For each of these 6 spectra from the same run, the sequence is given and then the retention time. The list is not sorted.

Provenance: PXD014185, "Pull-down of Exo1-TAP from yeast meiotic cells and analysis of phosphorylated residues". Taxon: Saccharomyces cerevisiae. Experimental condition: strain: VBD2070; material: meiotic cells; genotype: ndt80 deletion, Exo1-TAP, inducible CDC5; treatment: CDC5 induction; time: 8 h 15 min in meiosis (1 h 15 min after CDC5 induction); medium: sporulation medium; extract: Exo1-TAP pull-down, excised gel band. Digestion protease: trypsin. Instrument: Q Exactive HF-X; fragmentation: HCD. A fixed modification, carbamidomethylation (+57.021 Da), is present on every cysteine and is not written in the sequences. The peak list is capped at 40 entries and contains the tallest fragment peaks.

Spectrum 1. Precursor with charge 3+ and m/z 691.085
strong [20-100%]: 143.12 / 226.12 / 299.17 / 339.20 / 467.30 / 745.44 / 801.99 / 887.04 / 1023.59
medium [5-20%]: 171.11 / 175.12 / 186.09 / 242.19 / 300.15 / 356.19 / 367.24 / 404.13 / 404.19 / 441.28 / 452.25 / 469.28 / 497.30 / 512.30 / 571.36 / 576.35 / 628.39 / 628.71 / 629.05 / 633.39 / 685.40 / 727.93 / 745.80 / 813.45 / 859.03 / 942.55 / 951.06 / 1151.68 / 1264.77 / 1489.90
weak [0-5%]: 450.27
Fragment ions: a2 = 143.12, b2 = 171.11, y1 = 175.12, QG internal = 186.09, PQ internal = 226.12, LK internal = 242.19, b3 = 299.17, LPQ internal = 339.20, b4 = 356.19, a5 = 441.28, b5-NH3 = 452.25, PQLK internal = 467.30, b5 = 469.28, y9 2+ = 512.30, y5 = 571.36, y10 2+ = 576.35, y6 = 685.40, y13 2+ = 745.44, y14 2+ = 801.99, y7 = 813.45, y16 2+ = 887.04, y17-NH3 2+ = 942.55, y17 2+ = 951.06, y9 = 1023.59, y10 = 1151.68, y11 = 1264.77, y13 = 1489.90
Putative IDs:
#1 GIQGLLPQLKPIQNPVSLR: secure, 99%
RT: 76.2 min

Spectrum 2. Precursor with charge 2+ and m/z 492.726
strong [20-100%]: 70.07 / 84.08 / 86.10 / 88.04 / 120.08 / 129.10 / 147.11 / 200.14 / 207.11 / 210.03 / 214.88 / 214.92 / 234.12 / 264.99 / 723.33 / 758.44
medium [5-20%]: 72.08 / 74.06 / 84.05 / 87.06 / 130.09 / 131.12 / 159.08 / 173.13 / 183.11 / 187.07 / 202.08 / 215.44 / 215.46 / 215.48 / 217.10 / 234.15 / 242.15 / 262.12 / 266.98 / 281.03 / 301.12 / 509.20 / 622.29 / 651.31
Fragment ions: immonium T = 74.06, immonium K-NH3 = 84.08, immonium L/I = 86.10, a1 = 87.06, immonium D = 88.04, immonium F = 120.08, y1-H2O = 129.10, y1-NH3 = 130.09, y1 = 147.11, a2 = 234.12, y2 = 234.15, b2 = 262.12, y4 = 509.20, y5 = 622.29, y6 = 723.33
Putative IDs:
#1 NFTIDCSK: secure, 98%
RT: 33.7 min

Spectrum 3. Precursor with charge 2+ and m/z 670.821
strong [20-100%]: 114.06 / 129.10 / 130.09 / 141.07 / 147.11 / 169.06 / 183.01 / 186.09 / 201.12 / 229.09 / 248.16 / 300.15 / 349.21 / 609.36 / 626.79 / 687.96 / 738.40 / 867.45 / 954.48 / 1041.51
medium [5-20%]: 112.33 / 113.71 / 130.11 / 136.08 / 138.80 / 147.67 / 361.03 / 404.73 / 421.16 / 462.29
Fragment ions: y1-H2O = 129.10, y1-NH3 = 130.09, y1 = 147.11, b2-NH3 = 169.06, b2 = 186.09, NN internal = 229.09, y2 = 248.16, y3 = 349.21, y4 = 462.29, y5 = 609.36, y11-NH3 2+ = 626.79, y6 = 738.40, y7 = 867.45, y8 = 954.48, y9 = 1041.51
Putative IDs:
#1 ANNSSEEFLTTK: secure, 99%
RT: 36.2 min

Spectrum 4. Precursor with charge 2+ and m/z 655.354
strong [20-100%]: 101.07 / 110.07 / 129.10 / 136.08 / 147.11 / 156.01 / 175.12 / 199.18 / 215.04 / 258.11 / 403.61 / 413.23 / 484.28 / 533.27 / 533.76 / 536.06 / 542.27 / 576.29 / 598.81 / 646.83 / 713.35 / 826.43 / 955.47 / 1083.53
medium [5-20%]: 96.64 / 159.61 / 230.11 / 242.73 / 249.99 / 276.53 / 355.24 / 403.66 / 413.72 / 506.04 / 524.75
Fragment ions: immonium Q = 101.07, immonium H = 110.07, immonium Y = 136.08, y1 = 175.12, a2 = 199.18, QE-CO internal = 230.11, QE internal = 258.11, b3 = 355.24, y3 = 413.23, y6 2+ = 413.72, b4 = 484.28, y8-H2O 2+ = 533.27, y8-NH3 2+ = 533.76, y8 2+ = 542.27, y4 = 576.29, y9 2+ = 598.81, y5 = 713.35, y6 = 826.43, y7 = 955.47, y8 = 1083.53
Putative IDs:
#1 LLQEIHYHTR: secure, 99%
RT: 29.8 min

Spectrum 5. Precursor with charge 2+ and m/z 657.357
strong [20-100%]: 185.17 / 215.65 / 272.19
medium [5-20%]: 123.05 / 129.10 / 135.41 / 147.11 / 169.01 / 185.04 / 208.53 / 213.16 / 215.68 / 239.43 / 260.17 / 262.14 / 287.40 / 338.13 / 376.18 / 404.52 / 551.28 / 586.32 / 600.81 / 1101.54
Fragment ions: y1-H2O = 129.10, y1 = 147.11, a2 = 185.17, b2 = 213.16, y2 = 262.14, y3 = 376.18, y10 2+ = 551.28, y5 = 586.32, y11 2+ = 600.81, y10 = 1101.54
Putative IDs:
#1 LVGSEKNPLNDK: secure, 99%
RT: 28.9 min

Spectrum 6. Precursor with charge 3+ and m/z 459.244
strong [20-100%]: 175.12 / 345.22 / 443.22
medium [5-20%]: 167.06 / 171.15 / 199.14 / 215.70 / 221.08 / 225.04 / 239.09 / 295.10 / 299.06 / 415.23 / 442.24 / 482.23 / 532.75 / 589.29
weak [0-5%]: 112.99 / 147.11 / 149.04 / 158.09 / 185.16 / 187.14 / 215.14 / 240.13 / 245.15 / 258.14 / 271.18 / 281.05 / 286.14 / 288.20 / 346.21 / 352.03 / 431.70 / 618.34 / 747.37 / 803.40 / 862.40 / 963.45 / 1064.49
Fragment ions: y1 = 147.11, a2 = 171.15, b2 = 199.14, y8 2+ = 431.70, y9 2+ = 482.23, y10 2+ = 532.75, y11 2+ = 589.29, y6 = 618.34, y7 = 747.37, y8 = 862.40, y9 = 963.45, y10 = 1064.49
Putative IDs:
#1 VVITTDESNRGGK: secure, 99%
RT: 22.7 min